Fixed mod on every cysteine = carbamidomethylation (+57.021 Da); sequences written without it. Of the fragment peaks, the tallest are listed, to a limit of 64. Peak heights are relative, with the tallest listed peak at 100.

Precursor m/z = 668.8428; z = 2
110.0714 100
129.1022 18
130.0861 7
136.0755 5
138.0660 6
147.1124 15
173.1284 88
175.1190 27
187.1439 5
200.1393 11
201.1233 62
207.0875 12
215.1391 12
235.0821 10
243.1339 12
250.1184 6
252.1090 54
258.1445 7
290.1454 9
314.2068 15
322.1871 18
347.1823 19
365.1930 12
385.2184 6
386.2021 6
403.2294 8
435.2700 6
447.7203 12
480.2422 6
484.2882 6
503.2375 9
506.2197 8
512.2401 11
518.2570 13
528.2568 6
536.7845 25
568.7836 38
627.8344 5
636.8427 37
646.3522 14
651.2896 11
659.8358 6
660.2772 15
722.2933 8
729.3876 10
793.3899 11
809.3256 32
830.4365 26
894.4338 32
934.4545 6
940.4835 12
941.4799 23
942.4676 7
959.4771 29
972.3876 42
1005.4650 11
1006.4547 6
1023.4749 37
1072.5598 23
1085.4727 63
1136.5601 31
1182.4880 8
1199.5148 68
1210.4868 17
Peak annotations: 147.1124 y1 | 403.2294 y3 | 518.2570 y4 | 646.3522 y5 | 793.3899 y6 | 894.4338 y7 | 447.7203 y7 2+ | 1023.4749 y8 | 512.2401 y8 2+ | 1136.5601 y9 | 568.7836 y9 2+ | 201.1233 b2 | 314.2068 b3 | 934.4545 b8 | 129.1022 y1-H2O | 130.0861 y1-NH3 | 258.1445 y2-NH3 | 385.2184 y3-H2O | 386.2021 y3-NH3 | 729.3876 y6-CH4SO | 830.4365 y7-CH4SO | 959.4771 y8-CH4SO | 1005.4650 y8-H2O | 1006.4547 y8-NH3 | 480.2422 y8-CH4SO 2+ | 503.2375 y8-H2O 2+ | 1072.5598 y9-CH4SO | 536.7845 y9-CH4SO 2+ | 173.1284 a2 | 636.8427 precursor-CH4SO 2+ | 659.8358 precursor-H2O 2+
Top hit: SIIETM(ox)KDQQK
Estimated probability: 99%
PTMs: oxidation on M6
Elemental formula: C55H97N15O21S
Calculated mass: 1335.6704 Da
Matched intensity: 49%
Cleavages seen: 8 of 10
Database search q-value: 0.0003
Source protein: SH3 domain-containing kinase-binding protein 1 (SH3KBP1, Q96B97)
Residues: 621-631
Taxon: Homo sapiens
Measured neutral mass: 1335.671 Da
Likely co-fragmented peptide: HNLYSSESEDR (2+, m/z 668.79): 175.1190 y1 | 252.1090 b2 | 290.1454 y2 | 365.1930 b3 | 506.2197 y4 | 528.2568 b4 | 722.2933 y6 | 809.3256 y7 | 972.3876 y8 | 1085.4727 y9 | 1199.5148 y10

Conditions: Sample from Homo sapiens. Recorded for this sample: material: right atrium biopsy; clinical group: mitral valve regurgitation; fraction: 7. The digest was prepared with trypsin. Which instrument and fragmentation? Q Exactive and HCD.